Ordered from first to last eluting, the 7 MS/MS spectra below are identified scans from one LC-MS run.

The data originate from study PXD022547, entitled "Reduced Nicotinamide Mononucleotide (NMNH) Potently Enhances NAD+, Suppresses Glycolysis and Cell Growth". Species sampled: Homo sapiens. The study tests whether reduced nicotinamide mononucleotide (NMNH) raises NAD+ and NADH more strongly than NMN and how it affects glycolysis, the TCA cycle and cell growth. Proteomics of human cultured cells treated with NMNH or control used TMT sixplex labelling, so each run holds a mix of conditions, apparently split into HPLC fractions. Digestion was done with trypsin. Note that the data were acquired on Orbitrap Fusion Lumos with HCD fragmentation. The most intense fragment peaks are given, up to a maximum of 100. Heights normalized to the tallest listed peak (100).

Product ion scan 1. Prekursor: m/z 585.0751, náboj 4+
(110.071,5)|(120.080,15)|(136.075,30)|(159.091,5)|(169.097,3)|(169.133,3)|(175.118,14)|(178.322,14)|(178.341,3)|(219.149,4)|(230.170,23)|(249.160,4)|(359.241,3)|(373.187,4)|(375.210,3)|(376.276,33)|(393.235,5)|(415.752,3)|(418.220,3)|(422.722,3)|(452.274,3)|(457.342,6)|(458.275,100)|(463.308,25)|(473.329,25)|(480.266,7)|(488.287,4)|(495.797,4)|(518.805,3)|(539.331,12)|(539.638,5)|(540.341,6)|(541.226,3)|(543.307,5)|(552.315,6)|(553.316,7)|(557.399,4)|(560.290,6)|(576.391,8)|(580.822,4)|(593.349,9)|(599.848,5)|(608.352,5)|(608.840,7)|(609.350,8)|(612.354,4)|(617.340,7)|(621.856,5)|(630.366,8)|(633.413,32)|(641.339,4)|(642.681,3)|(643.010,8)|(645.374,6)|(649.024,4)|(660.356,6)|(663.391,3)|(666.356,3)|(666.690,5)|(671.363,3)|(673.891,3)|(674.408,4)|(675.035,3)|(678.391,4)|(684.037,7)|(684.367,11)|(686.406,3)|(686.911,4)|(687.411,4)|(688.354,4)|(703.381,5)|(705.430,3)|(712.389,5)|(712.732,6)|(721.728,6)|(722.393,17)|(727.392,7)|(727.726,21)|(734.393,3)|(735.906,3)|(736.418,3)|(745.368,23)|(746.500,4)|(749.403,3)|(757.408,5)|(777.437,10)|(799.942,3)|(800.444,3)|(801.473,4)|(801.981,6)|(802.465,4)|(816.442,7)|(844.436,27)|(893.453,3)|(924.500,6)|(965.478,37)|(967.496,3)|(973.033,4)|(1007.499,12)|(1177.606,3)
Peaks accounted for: y1 = 175.118 | y3 = 359.241 | y4 = 488.287 | y7++ = 552.315 | y8++ = 630.366 | y9++ = 686.911 | y9+++ = 458.275 | y14++ = 973.033 | y14+++ = 649.024 | b1 = 393.235 | b2 = 480.266 | b3 = 593.349 | b4 = 722.393 | b6 = 965.478 | b11+++ = 617.340 | b12+++ = 660.356 | b13+++ = 684.037 | b14+++ = 721.728 | y7-H2O++ = 543.307 | y8-NH3++ = 621.856 | y9-NH3++ = 678.391 | y10-NH3++ = 735.906 | y11-NH3++ = 799.942 | a2 = 452.274 | precursor-NH3++++ = 580.822 | Y immonium = 136.075 | whole tag = 230.170 | b13+++ iso1 = 684.367 | y9++ iso1 = 687.411 | y11-NH3++ iso1 = 800.444
Proposed peptide: [+229.1629]-YSLEQDIREK[+229.1629]EEAIR
Match probability: 99%
Error: -1.2 ppm | Bonds covered: 11 of 14 | Taxon: Homo sapiens

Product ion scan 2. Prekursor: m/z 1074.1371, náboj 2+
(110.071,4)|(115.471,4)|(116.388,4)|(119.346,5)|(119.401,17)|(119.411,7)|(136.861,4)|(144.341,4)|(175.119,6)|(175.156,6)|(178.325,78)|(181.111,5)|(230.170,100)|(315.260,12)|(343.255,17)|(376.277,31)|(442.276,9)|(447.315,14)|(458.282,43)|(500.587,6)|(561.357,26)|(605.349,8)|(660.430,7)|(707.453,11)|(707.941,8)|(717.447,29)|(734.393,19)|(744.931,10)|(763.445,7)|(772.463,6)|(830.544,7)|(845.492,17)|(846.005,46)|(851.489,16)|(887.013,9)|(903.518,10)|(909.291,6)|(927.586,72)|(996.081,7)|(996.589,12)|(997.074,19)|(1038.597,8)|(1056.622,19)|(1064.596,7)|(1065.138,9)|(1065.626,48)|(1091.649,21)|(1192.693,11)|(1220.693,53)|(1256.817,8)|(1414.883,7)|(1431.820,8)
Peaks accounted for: y1 = 376.277 | y2 = 447.315 | y3 = 561.357 | y4 = 660.430 | y5 = 717.447 | y6 = 830.544 | y7 = 927.586 | y8 = 1056.622 | y9++ = 707.453 | y11++ = 845.492 | b1 = 343.255 | b2 = 458.282 | b3 = 605.349 | b4 = 734.393 | b5 = 1091.649 | b6 = 1220.693 | y10-NH3++ = 763.445 | a1 = 315.260 | a6 = 1192.693 | precursor-H2O++ = 1065.138 | precursor-NH3++ = 1065.626 | whole tag = 230.170
Proposed peptide: [+229.1629]-IDFEK[+229.1629]EPLGVNAK[+229.1629]
Match probability: 99%
Error: -0.5 ppm | Bonds covered: 12 of 12 | Taxon: Homo sapiens

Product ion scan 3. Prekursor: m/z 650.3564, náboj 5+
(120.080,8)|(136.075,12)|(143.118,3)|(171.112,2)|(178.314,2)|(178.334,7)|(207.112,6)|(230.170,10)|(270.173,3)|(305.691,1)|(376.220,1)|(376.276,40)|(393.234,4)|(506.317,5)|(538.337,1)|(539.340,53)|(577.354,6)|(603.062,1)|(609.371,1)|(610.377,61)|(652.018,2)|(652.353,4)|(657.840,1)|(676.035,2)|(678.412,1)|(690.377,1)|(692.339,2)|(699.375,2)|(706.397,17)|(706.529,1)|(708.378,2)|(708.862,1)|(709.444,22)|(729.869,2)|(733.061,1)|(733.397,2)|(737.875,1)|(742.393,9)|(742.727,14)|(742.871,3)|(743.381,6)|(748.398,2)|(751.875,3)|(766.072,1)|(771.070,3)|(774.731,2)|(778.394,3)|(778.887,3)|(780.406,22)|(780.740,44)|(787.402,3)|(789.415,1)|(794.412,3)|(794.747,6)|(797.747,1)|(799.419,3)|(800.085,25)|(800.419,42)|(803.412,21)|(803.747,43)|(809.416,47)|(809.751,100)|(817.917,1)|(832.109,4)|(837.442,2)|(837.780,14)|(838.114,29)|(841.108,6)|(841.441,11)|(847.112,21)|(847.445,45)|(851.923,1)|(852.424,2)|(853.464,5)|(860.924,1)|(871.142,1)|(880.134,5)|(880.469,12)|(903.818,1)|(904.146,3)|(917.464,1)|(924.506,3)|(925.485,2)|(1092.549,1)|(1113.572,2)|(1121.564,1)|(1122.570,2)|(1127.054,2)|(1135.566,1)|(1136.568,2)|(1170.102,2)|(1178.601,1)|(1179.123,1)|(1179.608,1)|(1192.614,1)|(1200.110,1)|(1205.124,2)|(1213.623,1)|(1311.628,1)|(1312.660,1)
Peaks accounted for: y1 = 376.276 | y2 = 539.340 | y2++ = 270.173 | y3 = 610.377 | y3++ = 305.691 | y4 = 709.444 | b1 = 393.234 | b2 = 506.317 | b3 = 577.354 | b4 = 706.397 | b5 = 853.464 | b6 = 924.506 | b13+++ = 652.018 | b15+++ = 699.375 | b16+++ = 742.393 | b17++ = 1170.102 | b17+++ = 780.406 | b18++ = 1213.623 | b18+++ = 809.416 | b19+++ = 847.112 | b20+++ = 880.134 | b21+++ = 903.818 | b9-H2O = 1178.601 | F immonium = 120.080 | Y immonium = 136.075 | whole tag = 230.170 | b16+++ iso1 = 742.727 | b17+++ iso1 = 780.740 | b18+++ iso1 = 809.751 | b19+++ iso1 = 847.445 | b20+++ iso1 = 880.469 | b21+++ iso1 = 904.146 | b9-H2O iso1 = 1179.608
Proposed peptide: [+229.1629]-YLAEFATGNDRK[+229.1629]EAAENSLVAYK[+229.1629]
Match probability: 99%
Error: -1.1 ppm | Bonds covered: 15 of 22 | Taxon: Homo sapiens

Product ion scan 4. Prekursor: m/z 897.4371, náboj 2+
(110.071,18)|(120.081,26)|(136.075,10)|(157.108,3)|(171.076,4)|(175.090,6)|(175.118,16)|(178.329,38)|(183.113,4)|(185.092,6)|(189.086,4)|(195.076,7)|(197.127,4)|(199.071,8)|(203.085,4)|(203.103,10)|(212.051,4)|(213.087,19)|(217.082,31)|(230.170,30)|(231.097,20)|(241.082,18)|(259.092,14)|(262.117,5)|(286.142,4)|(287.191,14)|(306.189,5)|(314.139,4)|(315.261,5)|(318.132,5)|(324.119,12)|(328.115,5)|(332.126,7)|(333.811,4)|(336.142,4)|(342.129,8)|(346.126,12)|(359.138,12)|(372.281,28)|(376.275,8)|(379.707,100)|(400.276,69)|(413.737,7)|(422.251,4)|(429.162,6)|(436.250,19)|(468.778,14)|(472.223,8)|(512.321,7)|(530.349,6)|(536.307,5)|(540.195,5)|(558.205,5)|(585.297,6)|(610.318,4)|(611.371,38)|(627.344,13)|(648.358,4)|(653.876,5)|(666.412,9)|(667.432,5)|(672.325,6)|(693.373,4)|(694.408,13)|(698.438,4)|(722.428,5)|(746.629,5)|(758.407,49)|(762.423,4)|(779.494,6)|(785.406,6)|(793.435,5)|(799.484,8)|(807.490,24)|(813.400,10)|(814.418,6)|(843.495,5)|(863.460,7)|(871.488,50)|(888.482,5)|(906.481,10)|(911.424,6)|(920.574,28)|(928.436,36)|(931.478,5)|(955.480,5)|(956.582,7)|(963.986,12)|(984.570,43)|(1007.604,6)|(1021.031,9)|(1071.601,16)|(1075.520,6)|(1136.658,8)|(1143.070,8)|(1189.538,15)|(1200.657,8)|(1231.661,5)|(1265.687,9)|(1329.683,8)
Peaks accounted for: y3 = 336.142 | b1 = 287.191 | b2 = 400.276 | b4 = 611.371 | b5 = 758.407 | b6 = 871.488 | b7 = 984.570 | b8 = 1071.601 | b9 = 1200.657 | b10 = 1329.683 | y2-H2O = 217.082 | y3-H2O = 318.132 | b5-CH4SO = 694.408 | b6-CH4SO = 807.490 | b7-CH4SO = 920.574 | b8-CH4SO = 1007.604 | b10-CH4SO = 1265.687 | a2 = 372.281 | a6 = 843.495 | a7 = 956.582 | internal SEE-H2O = 328.115 | internal SEE = 346.126 | internal PNM[+15.9949] = 359.138 | internal IPNM[+15.9949] = 472.223 | whole tag = 230.170
Proposed peptide: [+229.1629]-GIPNM[+15.9949]LLSEEETES
Match probability: 99%
Error: -0.4 ppm | Bonds covered: 10 of 13 | Taxon: Homo sapiens

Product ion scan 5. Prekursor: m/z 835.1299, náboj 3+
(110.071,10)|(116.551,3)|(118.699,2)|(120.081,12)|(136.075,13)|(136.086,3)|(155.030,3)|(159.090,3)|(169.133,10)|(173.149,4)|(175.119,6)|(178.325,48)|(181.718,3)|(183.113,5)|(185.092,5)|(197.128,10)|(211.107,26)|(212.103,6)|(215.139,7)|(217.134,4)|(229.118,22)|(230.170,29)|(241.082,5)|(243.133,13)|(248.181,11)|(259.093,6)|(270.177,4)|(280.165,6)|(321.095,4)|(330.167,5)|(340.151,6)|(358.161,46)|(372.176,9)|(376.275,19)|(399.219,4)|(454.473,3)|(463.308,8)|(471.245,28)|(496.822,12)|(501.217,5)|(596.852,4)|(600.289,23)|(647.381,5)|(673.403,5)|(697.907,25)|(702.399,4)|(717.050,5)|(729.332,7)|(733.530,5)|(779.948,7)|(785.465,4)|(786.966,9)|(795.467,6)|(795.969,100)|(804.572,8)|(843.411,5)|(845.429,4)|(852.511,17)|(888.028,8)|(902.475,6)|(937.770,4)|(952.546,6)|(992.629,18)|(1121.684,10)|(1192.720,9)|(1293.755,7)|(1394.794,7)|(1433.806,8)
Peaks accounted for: y1 = 376.275 | y2 = 733.530 | y3 = 804.572 | y5 = 992.629 | y5++ = 496.822 | y6 = 1121.684 | y7 = 1192.720 | y7++ = 596.852 | y8 = 1293.755 | y8++ = 647.381 | y9 = 1394.794 | y9++ = 697.907 | y11++ = 795.969 | y12++ = 852.511 | y13++ = 888.028 | y14++ = 952.546 | b2 = 229.118 | b3 = 358.161 | b4 = 471.245 | b5 = 600.289 | b6 = 729.332 | y11-H2O++ = 786.966 | b2-H2O = 211.107 | b3-H2O = 340.151 | a3 = 330.167 | internal PV-CO = 169.133 | internal PV = 197.128 | internal EL-CO = 215.139 | internal EE-H2O = 241.082 | internal EL = 243.133 | internal EE = 259.093 | internal ELE = 372.176 | internal ELEE = 501.217 | whole tag = 230.170
Proposed peptide: [+42.0106]-SVELEEALPVTTAEGMAK[+229.1629]K[+229.1629]
Match probability: 99%
Error: +0.9 ppm | Bonds covered: 15 of 18 | Taxon: Homo sapiens

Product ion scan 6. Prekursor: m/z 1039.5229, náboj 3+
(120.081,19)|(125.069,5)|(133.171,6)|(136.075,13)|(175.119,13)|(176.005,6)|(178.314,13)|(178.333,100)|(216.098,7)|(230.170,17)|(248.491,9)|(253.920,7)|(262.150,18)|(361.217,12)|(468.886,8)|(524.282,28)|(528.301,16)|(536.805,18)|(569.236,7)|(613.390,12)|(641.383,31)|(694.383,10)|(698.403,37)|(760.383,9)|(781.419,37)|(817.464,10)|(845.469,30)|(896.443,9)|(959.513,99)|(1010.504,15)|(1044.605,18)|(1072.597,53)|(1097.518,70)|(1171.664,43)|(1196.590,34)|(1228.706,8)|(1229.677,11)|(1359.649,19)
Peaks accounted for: y1 = 175.119 | y2 = 262.150 | y3 = 361.217 | y4 = 524.282 | y6 = 694.383 | y7 = 781.419 | y8 = 896.443 | y10 = 1097.518 | y11 = 1196.590 | y12 = 1359.649 | b4 = 528.301 | b5 = 641.383 | b6 = 698.403 | b7 = 845.469 | b8 = 959.513 | b9 = 1072.597 | b10 = 1171.664 | a5 = 613.390 | a9 = 1044.605 | internal GGT = 216.098 | F immonium = 120.081 | Y immonium = 136.075 | whole tag = 230.170
Proposed peptide: [+229.1629]-GPSGLGFNIVGGTDQQYVSNDSGIYVSR
Match probability: 99%
Error: +1.8 ppm | Bonds covered: 17 of 27 | Taxon: Homo sapiens

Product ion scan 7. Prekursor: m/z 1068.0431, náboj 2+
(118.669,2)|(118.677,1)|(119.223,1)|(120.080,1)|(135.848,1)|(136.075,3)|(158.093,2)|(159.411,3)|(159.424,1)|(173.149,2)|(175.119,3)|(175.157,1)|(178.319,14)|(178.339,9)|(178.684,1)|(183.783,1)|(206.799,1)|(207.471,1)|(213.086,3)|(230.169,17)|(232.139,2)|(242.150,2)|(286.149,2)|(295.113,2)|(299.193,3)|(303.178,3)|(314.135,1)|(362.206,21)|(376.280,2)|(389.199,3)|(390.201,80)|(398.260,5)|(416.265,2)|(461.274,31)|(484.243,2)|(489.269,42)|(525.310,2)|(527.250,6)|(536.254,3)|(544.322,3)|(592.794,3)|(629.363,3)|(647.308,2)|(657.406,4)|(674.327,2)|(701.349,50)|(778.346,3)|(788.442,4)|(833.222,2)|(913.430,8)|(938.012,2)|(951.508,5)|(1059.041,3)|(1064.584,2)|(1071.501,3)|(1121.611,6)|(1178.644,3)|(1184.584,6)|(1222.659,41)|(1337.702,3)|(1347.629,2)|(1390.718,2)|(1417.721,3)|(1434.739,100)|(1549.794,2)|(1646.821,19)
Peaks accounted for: y1 = 175.119 | y2 = 232.139 | y3 = 303.178 | y4 = 416.265 | y5 = 544.322 | y6 = 657.406 | y7 = 788.442 | y8 = 951.508 | y9 = 1064.584 | y10 = 1121.611 | y11 = 1222.659 | y12 = 1337.702 | y13 = 1434.739 | y15 = 1646.821 | b1 = 390.201 | b2 = 489.269 | b4 = 701.349 | b6 = 913.430 | b8 = 1071.501 | b9 = 1184.584 | b10 = 1347.629 | y1-NH3 = 158.093 | y3-NH3 = 286.149 | y13-NH3 = 1417.721 | a1 = 362.206 | a2 = 461.274 | precursor-H2O++ = 1059.041 | internal PD = 213.086 | internal LQ = 242.150 | internal YM = 295.113 | internal PDT = 314.135 | internal PDTGL = 484.243 | internal YMLQ = 536.254 | internal PDTGLY = 647.308 | Y immonium = 136.075 | whole tag = 230.169
Proposed peptide: [+229.1629]-C[+57.0215]VPDPDTGLYMLQLAGR
Match probability: 99%
Error: -1.8 ppm | Bonds covered: 15 of 16 | Taxon: Homo sapiens